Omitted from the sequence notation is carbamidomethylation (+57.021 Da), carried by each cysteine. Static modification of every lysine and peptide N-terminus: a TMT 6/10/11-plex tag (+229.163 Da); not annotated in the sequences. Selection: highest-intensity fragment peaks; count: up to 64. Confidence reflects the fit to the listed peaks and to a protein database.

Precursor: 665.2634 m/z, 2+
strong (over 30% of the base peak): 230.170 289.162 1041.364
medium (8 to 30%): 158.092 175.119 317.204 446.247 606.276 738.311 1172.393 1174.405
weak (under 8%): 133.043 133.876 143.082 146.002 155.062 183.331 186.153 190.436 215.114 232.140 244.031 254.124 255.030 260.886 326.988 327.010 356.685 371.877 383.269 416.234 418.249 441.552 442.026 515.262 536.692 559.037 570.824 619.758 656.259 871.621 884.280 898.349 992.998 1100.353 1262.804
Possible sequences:
  SECCCDGGR	very strong, 99%
PTMs: only the fixed ones; Theoretical neutral mass: 1328.5110 Da; Intensity explained: 60%; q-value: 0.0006; Order not fixed by the main ion series: C4-D6
Identified fragments:
133.043,imm C(cam)
158.092,y1-NH3
175.119,y1
215.114,y2-NH3
230.170,intact tag
232.140,y2
289.162,y3
317.204,b1
418.249,a2
446.247,b2
606.276,b3
656.259,prec-H2O++
884.280,y7
1041.364,b6

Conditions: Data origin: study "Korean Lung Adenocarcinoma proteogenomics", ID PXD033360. The sample analysed here came from Homo sapiens. Conditions of this sample: material: lung tissue; clinical group: never-smoker lung adenocarcinoma without EGFR or ALK alteration; extract: tryptic peptides, high-pH reversed-phase fraction, global proteome; fraction: 21. The peptides result from digestion with trypsin. Note that the data were acquired on Q Exactive with HCD fragmentation.